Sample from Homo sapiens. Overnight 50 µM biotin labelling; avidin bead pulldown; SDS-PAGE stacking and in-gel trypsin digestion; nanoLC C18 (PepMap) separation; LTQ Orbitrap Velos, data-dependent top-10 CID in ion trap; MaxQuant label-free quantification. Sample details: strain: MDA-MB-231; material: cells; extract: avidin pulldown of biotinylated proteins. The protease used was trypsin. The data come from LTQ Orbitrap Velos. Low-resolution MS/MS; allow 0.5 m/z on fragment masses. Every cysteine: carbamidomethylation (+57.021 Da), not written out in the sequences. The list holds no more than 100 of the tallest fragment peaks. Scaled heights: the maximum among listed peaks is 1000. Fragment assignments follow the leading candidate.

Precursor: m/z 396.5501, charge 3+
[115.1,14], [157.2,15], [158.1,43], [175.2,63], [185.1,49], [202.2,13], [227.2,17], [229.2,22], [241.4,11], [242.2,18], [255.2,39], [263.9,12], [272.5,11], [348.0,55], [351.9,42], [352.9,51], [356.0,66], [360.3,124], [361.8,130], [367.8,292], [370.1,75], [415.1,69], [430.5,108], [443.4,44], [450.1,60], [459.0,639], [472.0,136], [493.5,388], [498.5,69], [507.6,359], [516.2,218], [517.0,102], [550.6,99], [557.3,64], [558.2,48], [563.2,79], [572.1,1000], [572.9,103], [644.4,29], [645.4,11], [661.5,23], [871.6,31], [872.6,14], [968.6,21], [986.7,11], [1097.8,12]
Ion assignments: 175.2 y1+ | 415.1 y7++ | 450.1 y8++ | 493.5 y9++ | 550.6 y10++ | 360.3 b4+ | 472.0 b9++ | 507.6 b10++ | 158.1 y1-NH3+ | 229.2 y2-NH3+ | 968.6 y9-H2O+ | 185.1 b2-NH3+ | 498.5 b10-H2O++
Proposed peptide: SNSAQLLVEAR
Posterior probability: 0.90
Calculated mass: 1186.6306 Da | Share of listed intensity explained: 31% | Bond coverage: 6 of 10 | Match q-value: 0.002 | Protein match: E3 ubiquitin-protein ligase ARIH2 (ARIH2, O95376) | Taxon: Homo sapiens | Order taken from the database: Q5-E9